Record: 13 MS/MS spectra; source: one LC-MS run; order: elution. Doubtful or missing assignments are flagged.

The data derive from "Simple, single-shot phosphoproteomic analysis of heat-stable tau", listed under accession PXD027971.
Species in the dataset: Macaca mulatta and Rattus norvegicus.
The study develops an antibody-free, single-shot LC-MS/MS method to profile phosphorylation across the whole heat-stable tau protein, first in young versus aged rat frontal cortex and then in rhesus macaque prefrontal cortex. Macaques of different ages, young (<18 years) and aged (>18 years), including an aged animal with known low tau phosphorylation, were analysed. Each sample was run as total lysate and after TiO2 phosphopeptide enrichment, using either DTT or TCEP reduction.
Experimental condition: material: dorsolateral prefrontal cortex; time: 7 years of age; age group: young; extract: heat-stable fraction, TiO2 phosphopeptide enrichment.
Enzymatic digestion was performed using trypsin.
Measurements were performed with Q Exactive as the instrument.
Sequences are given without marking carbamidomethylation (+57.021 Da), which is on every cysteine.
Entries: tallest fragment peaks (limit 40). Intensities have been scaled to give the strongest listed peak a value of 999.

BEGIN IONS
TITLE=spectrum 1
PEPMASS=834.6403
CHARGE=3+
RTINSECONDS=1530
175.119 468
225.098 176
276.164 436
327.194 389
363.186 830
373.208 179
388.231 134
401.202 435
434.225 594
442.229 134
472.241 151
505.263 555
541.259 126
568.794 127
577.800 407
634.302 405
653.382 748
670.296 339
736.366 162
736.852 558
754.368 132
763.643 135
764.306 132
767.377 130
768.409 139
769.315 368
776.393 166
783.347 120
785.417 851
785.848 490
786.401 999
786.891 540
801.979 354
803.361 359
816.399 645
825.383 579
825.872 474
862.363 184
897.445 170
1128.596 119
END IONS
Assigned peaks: 175.119 is y1 +R | 388.231 is y3 +NV | 653.382 is y5 +HK | 327.194 is y5++ | 768.409 is y6 +D | 897.445 is y7 +E | 577.800 is y9++ +EK | 568.794 is y9-H2O++ | 801.979 is parent-H3PO4+++
Matches: {"DDS[+79.9663]HS[+79.9663]AEDSEDEKEDHKNVR": "toss-up", "DDSHS[+79.9663]AEDS[+79.9663]EDEKEDHKNVR": "long shot", "DDS[+79.9663]HSAEDS[+79.9663]EDEKEDHKNVR": "long shot"}
Positional isomers that this scan does not fully resolve.

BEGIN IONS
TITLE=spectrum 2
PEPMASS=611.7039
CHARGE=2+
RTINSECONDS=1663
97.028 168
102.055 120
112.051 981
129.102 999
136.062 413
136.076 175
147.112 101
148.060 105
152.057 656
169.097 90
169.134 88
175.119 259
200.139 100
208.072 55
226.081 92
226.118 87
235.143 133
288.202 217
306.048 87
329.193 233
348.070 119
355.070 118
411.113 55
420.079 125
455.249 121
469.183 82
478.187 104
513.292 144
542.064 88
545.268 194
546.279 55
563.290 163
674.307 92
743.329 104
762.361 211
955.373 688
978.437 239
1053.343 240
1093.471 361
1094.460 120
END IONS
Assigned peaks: 175.119 is y1 +R | 329.193 is y3 +GP | 545.268 is y5 +SE | 674.307 is y6 +E | 743.329 is y7-H3PO4 | 169.097 is b2-H3PO4 | 102.055 is imm(E)
Matches: {"VS[+79.9663]DS[+79.9663]ESEGPR": "very likely"}
Modifications: phosphorylation on S2 and phosphorylation on S4; Monoisotopic mass: 1221.3952 Da

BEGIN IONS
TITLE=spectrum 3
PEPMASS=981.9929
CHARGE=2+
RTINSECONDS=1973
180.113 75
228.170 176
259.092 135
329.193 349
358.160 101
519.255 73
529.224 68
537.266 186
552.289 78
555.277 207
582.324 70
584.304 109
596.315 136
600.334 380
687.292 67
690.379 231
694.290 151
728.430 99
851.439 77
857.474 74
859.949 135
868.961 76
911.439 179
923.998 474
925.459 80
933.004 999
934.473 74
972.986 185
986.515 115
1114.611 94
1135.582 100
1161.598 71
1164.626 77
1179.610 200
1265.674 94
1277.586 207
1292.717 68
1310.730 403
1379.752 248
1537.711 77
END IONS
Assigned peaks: 600.334 is y5 | 728.430 is y6 +K | 857.474 is y7 +E | 986.515 is y8 +E | 1114.611 is y9 +K | 1310.730 is y11 +PV | 259.092 is b2 +EE | 358.160 is b3 +V | 228.170 is y2-H2O | 582.324 is y5-H2O | 1292.717 is y11-H2O | 1379.752 is y12-H3PO4 | 690.379 is y12-H3PO4++ | 555.277 is b5-H3PO4 | 1265.674 is b11-H3PO4 | 859.949 is b15-H3PO4++ | 933.004 is parent-H3PO4++ | 972.986 is parent-H2O++
Matches: {"EEVKS[+79.9663]PVKEEKPQEVK": "near certain"}
Modifications: phosphorylation on S5; Monoisotopic mass: 1961.9711 Da

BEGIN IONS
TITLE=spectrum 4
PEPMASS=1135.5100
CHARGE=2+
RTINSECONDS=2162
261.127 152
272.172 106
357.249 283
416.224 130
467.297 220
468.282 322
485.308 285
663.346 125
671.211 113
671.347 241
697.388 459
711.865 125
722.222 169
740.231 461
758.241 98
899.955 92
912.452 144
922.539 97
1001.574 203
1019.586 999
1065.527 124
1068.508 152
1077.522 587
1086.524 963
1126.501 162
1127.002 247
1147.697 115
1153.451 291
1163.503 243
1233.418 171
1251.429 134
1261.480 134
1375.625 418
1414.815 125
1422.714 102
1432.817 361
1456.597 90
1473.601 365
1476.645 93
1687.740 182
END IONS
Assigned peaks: 357.249 is y3 +PLK | 485.308 is y4 +Q | 697.388 is y6 +PD | 922.539 is y8 +PK | 1019.586 is y9 +P | 1147.697 is y10 +K | 1432.817 is y13 +PTS | 671.211 is b5 | 1251.429 is b10 | 467.297 is y4-H2O | 468.282 is y4-NH3 | 1001.574 is y9-H2O | 1414.815 is y13-H2O | 899.955 is y16-H3PO4++ | 740.231 is b6-H3PO4 | 1153.451 is b10-H3PO4 | 1233.418 is b10-H2O | 1687.740 is b15-H3PO4 | 1086.524 is parent-H3PO4++ | 1126.501 is parent-H2O++ | 1127.002 is parent-NH3++ | 663.346 is int(PPKPDQ)
Matches: {"EEDCHS[+79.9663]PTSKPPKPDQPLK": "very likely", "EEDCHSPTS[+79.9663]KPPKPDQPLK": "long shot"}
Positional isomers that this scan does not fully resolve.
Modifications: phosphorylation on S6; Monoisotopic mass: 2269.0086 Da

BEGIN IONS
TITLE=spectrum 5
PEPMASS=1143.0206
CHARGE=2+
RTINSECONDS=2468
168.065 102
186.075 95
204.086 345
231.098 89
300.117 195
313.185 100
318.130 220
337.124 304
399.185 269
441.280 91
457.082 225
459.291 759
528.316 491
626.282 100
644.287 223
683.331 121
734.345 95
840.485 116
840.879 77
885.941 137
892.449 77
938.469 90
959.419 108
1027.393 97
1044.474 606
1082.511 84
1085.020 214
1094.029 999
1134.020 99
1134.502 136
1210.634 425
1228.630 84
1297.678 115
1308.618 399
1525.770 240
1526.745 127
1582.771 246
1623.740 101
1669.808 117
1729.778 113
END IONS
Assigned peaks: 459.291 is y4 | 626.282 is y5 +S[+79.9663] | 938.469 is y8 +PSK | 1082.511 is y10 +GS | 1308.618 is y12 +PE | 1623.740 is y15 +PMS | 840.879 is y16++ +G | 231.098 is b2 +TE | 318.130 is b3 +S | 441.280 is y4-H2O | 528.316 is y5-H3PO4 | 840.485 is y8-H3PO4 | 1210.634 is y12-H3PO4 | 1297.678 is y13-H3PO4 | 1525.770 is y15-H3PO4 | 1582.771 is y16-H3PO4 | 1669.808 is y17-H3PO4 | 885.941 is y18-H3PO4++ | 300.117 is b3-H2O | 399.185 is b4-H2O | 644.287 is b7-H2O | 959.419 is b10-H2O | 1094.029 is parent-H3PO4++ | 1134.020 is parent-H2O++ | 1134.502 is parent-NH3++ | 313.185 is int(PSK)
Matches: {"TESVTSGPMSPEGSPSKS[+79.9663]PSKK": "very likely"}
Modifications: phosphorylation on S18; Monoisotopic mass: 2284.0294 Da

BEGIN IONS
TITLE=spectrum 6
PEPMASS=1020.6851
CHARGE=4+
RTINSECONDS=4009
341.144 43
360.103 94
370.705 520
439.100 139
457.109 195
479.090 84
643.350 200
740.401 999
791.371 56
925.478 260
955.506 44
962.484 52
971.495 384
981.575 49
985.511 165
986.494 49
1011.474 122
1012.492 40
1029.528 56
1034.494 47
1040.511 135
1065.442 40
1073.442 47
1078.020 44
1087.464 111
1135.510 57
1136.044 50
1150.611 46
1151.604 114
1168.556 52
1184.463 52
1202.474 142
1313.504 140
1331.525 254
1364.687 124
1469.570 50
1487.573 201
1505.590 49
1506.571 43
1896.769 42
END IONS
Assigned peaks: 643.350 is y6 | 740.401 is y7 +P | 370.705 is y7++ | 925.478 is y9 +GQ | 1040.511 is y10 +D | 1168.556 is y11 +Q | 1364.687 is y13 +PV | 1034.494 is y19++ | 1078.020 is y20++ +S | 1135.510 is y21++ +D | 1087.464 is b9 | 1202.474 is b10 +D | 1331.525 is b11 +E | 985.511 is y19-H3PO4++ | 1184.463 is b10-H2O | 1313.504 is b11-H2O | 1487.573 is b13-H3PO4 | 341.144 is int(PQD) | 360.103 is int(DED)
Matches: {"EEVDEDRDVDESS[+79.9663]PQDSPPSRVS[+79.9663]PVQDGQPPQTAAR": "toss-up", "EEVDEDRDVDESSPQDS[+79.9663]PPSRVS[+79.9663]PVQDGQPPQTAAR": "long shot", "EEVDEDRDVDESS[+79.9663]PQDSPPS[+79.9663]RVSPVQDGQPPQTAAR": "long shot", "EEVDEDRDVDESSPQDS[+79.9663]PPS[+79.9663]RVSPVQDGQPPQTAAR": "long shot"}
Positional isomers that this scan does not fully resolve.

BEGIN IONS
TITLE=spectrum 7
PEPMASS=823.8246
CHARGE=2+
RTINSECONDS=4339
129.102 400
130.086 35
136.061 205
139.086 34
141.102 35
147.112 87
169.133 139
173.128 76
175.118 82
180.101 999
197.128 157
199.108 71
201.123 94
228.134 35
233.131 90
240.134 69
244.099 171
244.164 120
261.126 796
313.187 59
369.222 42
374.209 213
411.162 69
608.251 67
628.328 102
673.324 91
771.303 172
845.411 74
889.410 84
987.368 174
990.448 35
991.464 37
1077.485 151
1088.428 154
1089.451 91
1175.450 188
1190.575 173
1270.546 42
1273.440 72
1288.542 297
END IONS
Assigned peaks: 147.112 is y1 +K | 244.164 is y2 +P | 411.162 is y3 +S[+79.9663] | 1273.440 is y10 | 261.126 is b2 +LM[+15.9949] | 374.209 is b3 +L | 129.102 is y1-H2O | 130.086 is y1-NH3 | 313.187 is y3-H3PO4 | 771.303 is y6-H3PO4 | 1088.428 is y9-H3PO4 | 1175.450 is y10-H3PO4 | 1288.542 is y11-H3PO4 | 197.128 is b2-CH4SO | 233.131 is a2 | 173.128 is int(LS-CO) | 201.123 is int(LS)
Matches: {"LM[+15.9949]LSTSEYS[+79.9663]QS[+79.9663]PK": "very likely", "LM[+15.9949]LSTSEY[+79.9663]SQS[+79.9663]PK": "long shot"}
Positional isomers that this scan does not fully resolve.
Modifications: oxidation on M2, phosphorylation on S9 and phosphorylation on S11; Monoisotopic mass: 1645.6348 Da

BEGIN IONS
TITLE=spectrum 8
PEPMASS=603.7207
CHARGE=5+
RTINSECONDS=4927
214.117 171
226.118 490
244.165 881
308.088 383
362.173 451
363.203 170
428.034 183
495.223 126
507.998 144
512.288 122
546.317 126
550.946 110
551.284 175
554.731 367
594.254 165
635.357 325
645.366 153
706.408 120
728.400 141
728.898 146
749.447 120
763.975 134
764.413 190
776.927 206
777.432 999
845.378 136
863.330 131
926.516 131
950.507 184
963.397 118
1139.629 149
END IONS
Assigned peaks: 546.317 is y10++ | 645.366 is y12++ +PT | 550.946 is y15+++ +PPS[+79.9663] | 214.117 is b3 +AAA | 512.288 is b6 +AAR | 777.432 is b9 +PPA | 1139.629 is b13 | 728.400 is y14-H3PO4++ | 776.927 is y15-H3PO4++ | 363.203 is int(PPAP) | 551.284 is y15+++ iso1 | 728.898 is y14-H3PO4++ iso1
Matches: {"AAAAARPPAPPPAPQPPS[+79.9663]PTPSPPRPTLAR": "very likely"}
Modifications: phosphorylation on S18; Monoisotopic mass: 3013.5651 Da

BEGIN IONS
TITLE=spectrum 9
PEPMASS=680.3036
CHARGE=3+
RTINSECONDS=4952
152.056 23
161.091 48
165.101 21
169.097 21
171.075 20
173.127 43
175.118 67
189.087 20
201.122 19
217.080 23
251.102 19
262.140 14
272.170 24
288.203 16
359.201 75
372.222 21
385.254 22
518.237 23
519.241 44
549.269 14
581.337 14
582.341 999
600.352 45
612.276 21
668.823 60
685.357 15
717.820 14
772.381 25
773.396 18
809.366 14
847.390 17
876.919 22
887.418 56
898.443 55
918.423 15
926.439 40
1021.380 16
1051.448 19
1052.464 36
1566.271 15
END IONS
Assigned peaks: 175.118 is y1 +R | 272.170 is y2 +P | 385.254 is y3 +L | 685.357 is y6 +AND | 772.381 is y7 +S | 887.418 is y8 +D | 1021.380 is b9-H2O
Matches: {"[+42.0106]-ATDDKTS[+79.9663]PTLDSANDLPR": "likely", "[+42.0106]-ATDDKT[+79.9663]SPTLDSANDLPR": "long shot"}
Positional isomers that this scan does not fully resolve.

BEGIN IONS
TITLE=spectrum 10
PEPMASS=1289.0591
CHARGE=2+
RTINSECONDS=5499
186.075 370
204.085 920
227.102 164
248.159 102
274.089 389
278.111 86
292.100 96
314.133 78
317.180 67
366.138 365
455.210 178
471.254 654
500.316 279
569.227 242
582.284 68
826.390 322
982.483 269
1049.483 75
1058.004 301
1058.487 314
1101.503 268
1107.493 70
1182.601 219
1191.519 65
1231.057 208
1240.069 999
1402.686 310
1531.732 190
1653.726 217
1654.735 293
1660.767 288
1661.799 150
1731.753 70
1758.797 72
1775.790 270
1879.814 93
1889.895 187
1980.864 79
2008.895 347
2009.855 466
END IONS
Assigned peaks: 248.159 is y2 +TK | 569.227 is y5 +PGS[+79.9663] | 278.111 is b2 +YN | 1653.726 is b14 | 1879.814 is b16 +PE | 317.180 is y3-H3PO4 | 471.254 is y5-H3PO4 | 826.390 is y8-H3PO4 | 982.483 is y9-H3PO4 | 1182.601 is y11-H3PO4 | 1402.686 is y13-H3PO4 | 1531.732 is y14-H3PO4 | 1660.767 is y15-H3PO4 | 1775.790 is y16-H3PO4 | 1101.503 is y20-H3PO4++ | 1240.069 is parent-H3PO4++ | 227.102 is int(PE) | 314.133 is int(SPE) | 455.210 is int(PELD) | 1654.735 is b14 iso1
Matches: {"YNSPELDEEGYSIRPEEPGS[+79.9663]TK": "very likely", "YNSPELDEEGYSIRPEEPGST[+79.9663]K": "long shot"}
Positional isomers that this scan does not fully resolve.
Modifications: phosphorylation on S20; Monoisotopic mass: 2576.0956 Da

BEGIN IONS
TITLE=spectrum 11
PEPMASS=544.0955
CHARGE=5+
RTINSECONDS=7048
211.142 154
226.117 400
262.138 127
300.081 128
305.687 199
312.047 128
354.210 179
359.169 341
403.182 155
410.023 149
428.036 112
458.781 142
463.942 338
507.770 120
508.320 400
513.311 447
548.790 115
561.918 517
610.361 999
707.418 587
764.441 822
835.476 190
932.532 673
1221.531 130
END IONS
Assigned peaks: 513.311 is y4 | 610.361 is y5 +P | 305.687 is y5++ | 707.418 is y6 +P | 354.210 is y6++ | 764.441 is y7 +G | 835.476 is y8 +A | 932.532 is y9 +P | 507.770 is b9++ | 458.781 is b9-H3PO4++ | 508.320 is b10-H3PO4++ | 548.790 is b10-NH3++ | 211.142 is int(PI) | 226.117 is int(PQ)
Matches: {"SKS[+79.9663]PPKVPIVIQDDSLPAGPPPQIR": "toss-up", "S[+79.9663]KSPPKVPIVIQDDSLPAGPPPQIR": "long shot"}
Positional isomers that this scan does not fully resolve.

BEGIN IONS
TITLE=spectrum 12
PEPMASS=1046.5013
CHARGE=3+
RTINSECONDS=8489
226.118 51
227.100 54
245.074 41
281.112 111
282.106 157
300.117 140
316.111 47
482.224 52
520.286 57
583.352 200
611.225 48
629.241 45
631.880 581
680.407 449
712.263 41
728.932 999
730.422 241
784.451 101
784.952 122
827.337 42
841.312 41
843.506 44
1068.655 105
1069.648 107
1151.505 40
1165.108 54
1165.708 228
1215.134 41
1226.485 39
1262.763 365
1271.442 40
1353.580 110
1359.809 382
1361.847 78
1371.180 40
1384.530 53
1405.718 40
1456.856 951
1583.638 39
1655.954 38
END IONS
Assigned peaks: 520.286 is y4 | 730.422 is y6 +PL | 843.506 is y7 +L | 1068.655 is y9 +PK | 1165.708 is y10 +P | 583.352 is y10++ | 1262.763 is y11 +P | 631.880 is y11++ | 1359.809 is y12 +P | 680.407 is y12++ | 1456.856 is y13 +P | 728.932 is y13++ | 1655.954 is y15 +AQ | 1215.134 is y22++ | 784.451 is y14-NH3++ | 611.225 is b6-H3PO4 | 1271.442 is b12-H3PO4 | 1384.530 is b13-H3PO4 | 1583.638 is b15-H3PO4 | 300.117 is a3 | 226.118 is int(QP) | 245.074 is int(DE) | 316.111 is int(DEA) | 784.952 is y14-NH3++ iso1
Matches: {"DDPS[+79.9663]DVTDEDEALAQPPPPPKLPLPTFR": "likely", "DDPSDVT[+79.9663]DEDEALAQPPPPPKLPLPTFR": "long shot"}
Positional isomers that this scan does not fully resolve.

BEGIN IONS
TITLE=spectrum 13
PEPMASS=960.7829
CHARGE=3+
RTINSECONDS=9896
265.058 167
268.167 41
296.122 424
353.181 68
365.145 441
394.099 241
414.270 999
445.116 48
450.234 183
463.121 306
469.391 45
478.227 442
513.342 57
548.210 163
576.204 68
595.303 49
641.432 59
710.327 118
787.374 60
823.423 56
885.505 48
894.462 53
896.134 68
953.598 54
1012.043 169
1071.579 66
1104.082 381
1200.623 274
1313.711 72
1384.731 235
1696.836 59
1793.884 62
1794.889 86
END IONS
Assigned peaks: 414.270 is y4 | 513.342 is y5 +V | 641.432 is y6 +K | 885.505 is y8 +ED | 1071.579 is y9 +W | 1200.623 is y10 +E | 1313.711 is y11 +I | 1384.731 is y12 +A | 1012.043 is y18++ | 1104.082 is y20++ +PS | 265.058 is b2 +S[+79.9663]P | 394.099 is b3 +E | 296.122 is b3-H3PO4 | 463.121 is b4-H3PO4 | 576.204 is b5-H3PO4 | 268.167 is int(PGL) | 353.181 is int(PSPA) | 595.303 is int(PSPALE)
Matches: {"S[+79.9663]PES[+79.9663]LPSPALEDIAIEWEDKVPGLK": "near certain"}
Modifications: phosphorylation on S1 and phosphorylation on S4; Monoisotopic mass: 2879.3283 Da